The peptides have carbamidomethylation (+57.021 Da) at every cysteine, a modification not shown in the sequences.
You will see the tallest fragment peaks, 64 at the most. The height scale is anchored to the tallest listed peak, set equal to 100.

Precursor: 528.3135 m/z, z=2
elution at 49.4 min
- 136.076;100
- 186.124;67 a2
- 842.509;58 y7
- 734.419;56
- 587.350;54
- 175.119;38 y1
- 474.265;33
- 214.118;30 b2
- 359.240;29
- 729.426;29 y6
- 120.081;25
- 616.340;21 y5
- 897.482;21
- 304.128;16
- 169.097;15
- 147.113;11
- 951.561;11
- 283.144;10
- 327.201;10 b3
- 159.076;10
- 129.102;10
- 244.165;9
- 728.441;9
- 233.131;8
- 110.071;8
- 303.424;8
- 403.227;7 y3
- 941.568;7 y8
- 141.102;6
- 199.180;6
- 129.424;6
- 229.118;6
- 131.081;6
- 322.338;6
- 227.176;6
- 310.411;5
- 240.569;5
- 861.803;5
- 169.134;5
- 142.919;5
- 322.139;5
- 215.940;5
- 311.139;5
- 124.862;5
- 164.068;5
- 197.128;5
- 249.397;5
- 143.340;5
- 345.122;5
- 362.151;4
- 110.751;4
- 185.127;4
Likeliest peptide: NVLLNVIDR (confidence 99%)
Mods: none | Calculated mass: 1054.6135 Da | Error: -1.0 ppm | Explained intensity: 32% | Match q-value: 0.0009 | Protein match: Protein translocase subunit SecA 1 (secA1, P9WGP5) | Position in protein: 769-777 | Taxon: Mycobacterium tuberculosis | Precursor neutral mass: 1054.612 Da | Order taken from the database: N5-V6, I7-D8
Probable second peptide in the scan: GTYFIDLAR [z=2] - b2 = 159.076, b3 = 322.139, y3 = 359.240, y4 = 474.265, y5 = 587.350, y6 = 734.419, y7 = 897.482

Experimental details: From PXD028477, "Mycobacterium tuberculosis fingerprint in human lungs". Species listed for the study: Homo sapiens and Mycobacterium tuberculosis H37Rv. Sample details: material: exhaled breath condensate; extract: total protein, trypsin digest. Digestion of the proteins employed trypsin. Acquisition was done on Q Exactive HF-X.